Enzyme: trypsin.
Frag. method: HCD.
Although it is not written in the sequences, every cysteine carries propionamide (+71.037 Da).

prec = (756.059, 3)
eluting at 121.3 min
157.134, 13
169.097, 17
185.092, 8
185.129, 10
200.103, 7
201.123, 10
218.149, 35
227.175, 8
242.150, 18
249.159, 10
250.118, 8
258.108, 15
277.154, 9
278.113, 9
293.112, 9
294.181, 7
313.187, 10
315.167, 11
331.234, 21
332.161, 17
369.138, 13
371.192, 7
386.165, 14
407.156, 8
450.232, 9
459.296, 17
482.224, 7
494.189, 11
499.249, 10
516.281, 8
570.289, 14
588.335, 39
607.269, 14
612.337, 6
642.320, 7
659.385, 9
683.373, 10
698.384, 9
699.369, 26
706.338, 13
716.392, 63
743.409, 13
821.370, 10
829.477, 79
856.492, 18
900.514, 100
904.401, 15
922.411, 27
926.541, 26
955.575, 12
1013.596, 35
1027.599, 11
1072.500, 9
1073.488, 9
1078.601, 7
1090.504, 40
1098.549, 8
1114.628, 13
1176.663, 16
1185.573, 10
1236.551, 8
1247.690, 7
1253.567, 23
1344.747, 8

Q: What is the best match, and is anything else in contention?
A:
1. LSNYEVDTPAYLALQEQIAK | high, 99%

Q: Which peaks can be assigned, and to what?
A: 157.13: int LA-28, 169.10: int PA, 185.13: int LA, 201.12: b2, 218.15: y2, 242.15: int LQ, 249.16: int YL-28, 250.12: int NY-28, 258.11: int QE, 277.15: int YL, 278.11: int NY, 293.11: int YE, 313.19: int ALQ, 315.17: b3, 331.23: y3, 332.16: int PAY, 371.19: int LQE, 386.17: int QEQ, 407.16: int NYE, 459.30: y4, 494.19: int SNYE, 499.25: int LQEQ, 516.28: int PAYLA, 588.34: y5, 607.27: b5, 698.38: y6-18, 699.37: y6-17, 706.34: b6, 716.39: y6, 821.37: b7, 829.48: y7, 900.51: y8, 904.40: b8-18, 922.41: b8, 1013.60: y9, 1072.50: b10-18, 1073.49: b10-17, 1090.50: b10, 1176.66: y10, 1236.55: b11-17, 1247.69: y11, 1253.57: b11, 1344.75: y12